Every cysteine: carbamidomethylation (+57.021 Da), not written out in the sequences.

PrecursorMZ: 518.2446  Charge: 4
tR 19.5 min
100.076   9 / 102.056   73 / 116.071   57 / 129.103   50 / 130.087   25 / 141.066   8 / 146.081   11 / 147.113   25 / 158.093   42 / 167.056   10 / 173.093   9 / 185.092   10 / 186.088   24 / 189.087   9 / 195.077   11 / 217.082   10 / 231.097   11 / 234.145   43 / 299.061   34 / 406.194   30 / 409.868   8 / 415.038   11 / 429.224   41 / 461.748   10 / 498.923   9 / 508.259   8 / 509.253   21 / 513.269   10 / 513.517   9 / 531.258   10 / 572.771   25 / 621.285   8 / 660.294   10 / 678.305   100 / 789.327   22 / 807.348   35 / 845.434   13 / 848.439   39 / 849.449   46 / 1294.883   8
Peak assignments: immonium E at 102.056, b2²⁺ at 129.103, y1-NH3 at 130.087, y1 at 147.113, internal QG-CO at 158.093, internal TA at 173.093, internal QG at 186.088, internal ST at 189.087, internal ES at 217.082, internal ET at 231.097, y2 at 234.145, y4 at 406.194, b10²⁺ at 531.258, y6 at 621.285, y7-H2O at 660.294, y7 at 678.305, y8 at 807.348, b8 at 845.434
Suggested sequence: KKEESTAASETTEGSQGDSK
Confidence: 90%
Modifications: none; Elemental formula: C81H136N24O39; Theoretical neutral mass: 2068.9397 Da; Mass error: +4.7 ppm; Share of listed intensity explained: 56%; Backbone bonds with an ion: 9 of 19; Taxon: Homo sapiens

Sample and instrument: The sample is from Homo sapiens. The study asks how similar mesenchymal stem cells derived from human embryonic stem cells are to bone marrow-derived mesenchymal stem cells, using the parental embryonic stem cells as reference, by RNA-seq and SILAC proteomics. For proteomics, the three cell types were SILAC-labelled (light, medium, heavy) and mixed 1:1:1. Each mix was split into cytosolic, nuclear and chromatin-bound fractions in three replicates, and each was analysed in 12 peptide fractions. Sample conditions: material: cultured cells; method: SILAC triplex (light, medium, heavy), Q Exactive HCD DDA; mixed cell types: embryonic stem cells, embryonic stem cell-derived MSC, bone marrow-derived MSC; extract: nuclear protein fraction; fraction: 2. The peptides come from proteins digested with trypsin. The technique used to fragment the peptides was HCD.